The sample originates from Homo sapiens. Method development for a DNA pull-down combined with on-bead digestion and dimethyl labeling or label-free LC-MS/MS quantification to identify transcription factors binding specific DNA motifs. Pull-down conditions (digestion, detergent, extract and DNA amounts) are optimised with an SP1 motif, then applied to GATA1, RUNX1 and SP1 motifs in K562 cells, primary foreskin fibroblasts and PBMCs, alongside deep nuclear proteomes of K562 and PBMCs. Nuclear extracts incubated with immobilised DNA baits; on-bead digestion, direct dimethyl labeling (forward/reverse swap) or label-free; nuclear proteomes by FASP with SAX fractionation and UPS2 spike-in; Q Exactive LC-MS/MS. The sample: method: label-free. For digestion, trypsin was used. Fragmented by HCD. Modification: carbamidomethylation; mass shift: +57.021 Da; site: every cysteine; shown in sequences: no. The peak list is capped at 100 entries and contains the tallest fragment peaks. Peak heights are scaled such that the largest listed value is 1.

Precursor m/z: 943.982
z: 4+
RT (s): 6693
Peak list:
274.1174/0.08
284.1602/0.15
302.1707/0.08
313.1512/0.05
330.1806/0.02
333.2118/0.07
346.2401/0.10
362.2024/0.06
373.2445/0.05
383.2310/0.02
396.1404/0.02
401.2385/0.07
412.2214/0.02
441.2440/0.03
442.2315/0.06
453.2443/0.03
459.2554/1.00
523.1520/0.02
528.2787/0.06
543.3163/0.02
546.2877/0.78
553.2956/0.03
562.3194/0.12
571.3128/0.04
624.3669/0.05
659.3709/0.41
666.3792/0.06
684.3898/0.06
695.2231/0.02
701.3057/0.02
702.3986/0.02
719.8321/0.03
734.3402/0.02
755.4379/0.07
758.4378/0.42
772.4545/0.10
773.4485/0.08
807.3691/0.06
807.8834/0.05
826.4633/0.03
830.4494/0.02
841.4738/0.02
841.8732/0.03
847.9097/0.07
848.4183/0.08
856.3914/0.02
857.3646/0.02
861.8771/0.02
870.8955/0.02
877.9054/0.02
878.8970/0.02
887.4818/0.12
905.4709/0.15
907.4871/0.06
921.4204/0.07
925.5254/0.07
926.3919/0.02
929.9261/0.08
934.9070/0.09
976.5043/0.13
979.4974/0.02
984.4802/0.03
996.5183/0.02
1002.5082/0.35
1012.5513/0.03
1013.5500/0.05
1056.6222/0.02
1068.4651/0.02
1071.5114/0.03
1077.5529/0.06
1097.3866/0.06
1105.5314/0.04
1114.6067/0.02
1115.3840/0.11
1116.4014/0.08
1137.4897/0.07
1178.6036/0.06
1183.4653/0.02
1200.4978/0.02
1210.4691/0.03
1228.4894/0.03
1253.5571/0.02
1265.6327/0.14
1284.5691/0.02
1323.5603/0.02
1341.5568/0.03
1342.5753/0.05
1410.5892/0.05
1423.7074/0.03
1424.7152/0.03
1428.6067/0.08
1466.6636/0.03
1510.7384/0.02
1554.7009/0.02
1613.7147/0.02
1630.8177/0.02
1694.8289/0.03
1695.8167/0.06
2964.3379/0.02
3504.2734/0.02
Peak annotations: 333.2118 (y3+ +SVK), 562.3194 (y5+ +TQ), 758.4378 (y7+ +PV), 905.4709 (y8+ +M[+15.9949]), 453.2443 (y8++), 976.5043 (y9+ +A), 1077.5529 (y10+ +T), 1178.6036 (y11+ +T), 1265.6327 (y12+ +S), 1423.7074 (y14+ +SA), 1510.7384 (y15+ +S), 1694.8289 (y17+ +PS), 847.9097 (y17++), 302.1707 (b3+ +TSL), 401.2385 (b4+ +V), 702.3986 (b7+ +STI), 773.4485 (b8+ +A), 830.4494 (b9+ +G), 1056.6222 (b11+ +IL), 841.4738 (y8-CH4SO+), 1114.6067 (y11-CH4SO+), 1630.8177 (y17-CH4SO+), 1105.5314 (y23-H2O++), 284.1602 (b3-H2O+), 383.2310 (b4-H2O+), 571.3128 (b6-H2O+), 684.3898 (b7-H2O+), 755.4379 (b8-H2O+), 925.5254 (b10-H2O+), 373.2445 (a4+), 313.1512 (int. TNP), 848.4183 (y17++ iso1), 1424.7152 (y14+ iso1)
Sequence: TSLVSTIAGILSTVTTSSSGTNPSSSASTTAM[+15.9949]PVTQSVK (90%)
Mods: oxidation on M32 | Chemical formula: C156H270N42O63S | Calculated mass: 3771.8936 Da | Backbone bonds with an ion: 17 of 38 | Precursor neutral mass: 3771.899 Da | Order not shown by the fragments: T1-L3, S5-I7, S12-N22, P23-S24, S26-A27, P33-V34, T35-Q36, S37-K39